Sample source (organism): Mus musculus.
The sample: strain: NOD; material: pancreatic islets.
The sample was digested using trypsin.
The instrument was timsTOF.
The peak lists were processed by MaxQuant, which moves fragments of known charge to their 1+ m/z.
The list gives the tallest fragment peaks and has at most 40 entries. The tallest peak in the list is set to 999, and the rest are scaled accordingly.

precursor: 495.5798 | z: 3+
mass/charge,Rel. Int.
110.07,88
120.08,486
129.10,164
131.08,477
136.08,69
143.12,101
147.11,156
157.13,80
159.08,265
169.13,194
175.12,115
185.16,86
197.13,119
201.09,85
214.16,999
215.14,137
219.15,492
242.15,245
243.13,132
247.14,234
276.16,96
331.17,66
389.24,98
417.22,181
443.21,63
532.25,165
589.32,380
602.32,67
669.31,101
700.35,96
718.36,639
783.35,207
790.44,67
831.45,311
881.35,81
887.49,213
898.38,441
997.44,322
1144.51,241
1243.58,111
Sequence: (cam)-ALVFVDNHDNQR
P(correct): 60%
Alternative assignments: another sequence or form (confidence 40%)
Neutral mass: 1483.718 Da
Ion assignments:
a2	214.16
VF-28 internal	219.15
imm(F)	120.08
y7	898.38
y8	997.44
b2	242.15
y9	1144.51
VF internal	247.14
y6	783.35
y3	417.22
y4	532.25
y1	175.12
y10	1243.58
y5	669.31
imm(H)	110.07
y7-17	881.35